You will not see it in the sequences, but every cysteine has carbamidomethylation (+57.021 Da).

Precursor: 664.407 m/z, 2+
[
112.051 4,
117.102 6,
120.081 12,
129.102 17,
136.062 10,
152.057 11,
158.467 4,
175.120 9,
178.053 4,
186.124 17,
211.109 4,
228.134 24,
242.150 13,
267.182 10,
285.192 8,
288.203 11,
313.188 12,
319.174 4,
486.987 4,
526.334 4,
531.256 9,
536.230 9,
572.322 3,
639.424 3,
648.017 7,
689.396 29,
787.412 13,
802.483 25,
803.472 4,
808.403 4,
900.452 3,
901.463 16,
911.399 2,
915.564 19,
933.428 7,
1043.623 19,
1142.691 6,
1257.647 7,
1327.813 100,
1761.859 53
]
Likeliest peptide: GKVQLLGSGSILR
Confidence: 0.99
Modifications: none; Chemical formula: C58H106N18O17; Calculated mass: 1326.7983 Da; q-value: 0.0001; Precursor neutral mass: 1326.799 Da; Stretches of unproven order: G1-K2, G7-I11
Annotation:
y1+	175.120
y2+	288.203
y7+	689.396
y8+	802.483
y9+	915.564
y10+	1043.623
y11+	1142.691
b2+	186.124
b3+	285.192
b5+	526.334
b6+	639.424
b3-H2O+	267.182
precursor+	1327.813

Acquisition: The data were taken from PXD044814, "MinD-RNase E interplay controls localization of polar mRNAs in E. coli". Source species: Escherichia coli. The sample: strain: chi1488 (minicell-producing); material: minicells (cell poles); extract: anti-GFP pull-down of MS2-GFP-bound RNA, on-bead tryptic digest. The proteins had been digested by trypsin. The spectra were recorded on Q Exactive Plus. Fragment peaks have been charge-reduced to 1+ wherever their charge could be determined.